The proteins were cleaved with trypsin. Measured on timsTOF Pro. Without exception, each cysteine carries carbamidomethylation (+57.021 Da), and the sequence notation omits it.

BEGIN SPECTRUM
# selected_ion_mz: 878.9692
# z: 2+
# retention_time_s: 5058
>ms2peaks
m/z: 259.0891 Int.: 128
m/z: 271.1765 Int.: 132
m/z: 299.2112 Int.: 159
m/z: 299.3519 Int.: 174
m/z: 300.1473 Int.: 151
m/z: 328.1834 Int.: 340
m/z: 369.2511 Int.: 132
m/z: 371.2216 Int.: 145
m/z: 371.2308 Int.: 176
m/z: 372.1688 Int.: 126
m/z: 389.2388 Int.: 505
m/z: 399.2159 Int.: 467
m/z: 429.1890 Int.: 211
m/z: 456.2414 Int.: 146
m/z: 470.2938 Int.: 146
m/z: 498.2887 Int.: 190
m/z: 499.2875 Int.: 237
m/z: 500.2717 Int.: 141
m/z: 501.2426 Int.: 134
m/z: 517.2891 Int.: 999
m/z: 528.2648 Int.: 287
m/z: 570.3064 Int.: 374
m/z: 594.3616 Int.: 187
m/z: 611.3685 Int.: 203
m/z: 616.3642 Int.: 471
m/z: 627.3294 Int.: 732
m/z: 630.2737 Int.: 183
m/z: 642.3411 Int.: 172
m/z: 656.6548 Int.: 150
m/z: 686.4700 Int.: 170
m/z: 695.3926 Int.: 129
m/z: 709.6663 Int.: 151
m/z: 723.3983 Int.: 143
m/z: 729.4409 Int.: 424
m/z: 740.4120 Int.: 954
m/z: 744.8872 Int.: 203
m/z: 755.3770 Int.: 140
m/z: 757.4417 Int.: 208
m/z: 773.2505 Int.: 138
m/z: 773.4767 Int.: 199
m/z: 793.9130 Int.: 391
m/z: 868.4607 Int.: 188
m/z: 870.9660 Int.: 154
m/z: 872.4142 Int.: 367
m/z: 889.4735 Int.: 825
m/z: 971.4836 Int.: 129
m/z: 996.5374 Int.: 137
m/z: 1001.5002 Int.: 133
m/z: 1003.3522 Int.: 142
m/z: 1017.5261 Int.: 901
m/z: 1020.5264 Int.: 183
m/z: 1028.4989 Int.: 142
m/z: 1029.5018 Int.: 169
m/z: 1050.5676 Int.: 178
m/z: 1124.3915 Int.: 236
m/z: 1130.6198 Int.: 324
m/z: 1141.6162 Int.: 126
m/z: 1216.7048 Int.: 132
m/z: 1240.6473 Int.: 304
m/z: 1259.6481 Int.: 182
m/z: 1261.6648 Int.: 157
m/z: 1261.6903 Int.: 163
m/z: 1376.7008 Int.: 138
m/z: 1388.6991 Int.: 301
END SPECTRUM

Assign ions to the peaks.
y3 at 389.2388, y4 at 517.2891, y5 at 616.3642, y6 at 729.4409, y7 at 889.4735, y8 at 1017.5261, y9 at 1130.6198, y10 at 1259.6481, y11 at 1388.6991, y13^2+ at 793.9130, b4 at 369.2511, b5 at 498.2887, b6 at 627.3294, b7 at 740.4120, b8 at 868.4607, b9 at 1028.4989, b11 at 1240.6473, y3-18 at 371.2308, y4-18 at 499.2875, y4-17 at 500.2717, a5 at 470.2938, internal-EE at 259.0891, internal-VVE at 328.1834, internal-QCLV at 501.2426, b9 13C at 1029.5018

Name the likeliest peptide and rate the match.
VAVVEEIQCLVQELK (prob. 0.99)

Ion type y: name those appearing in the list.
y3, y4, y5, y6, y7, y8, y9, y10, y11 and y13.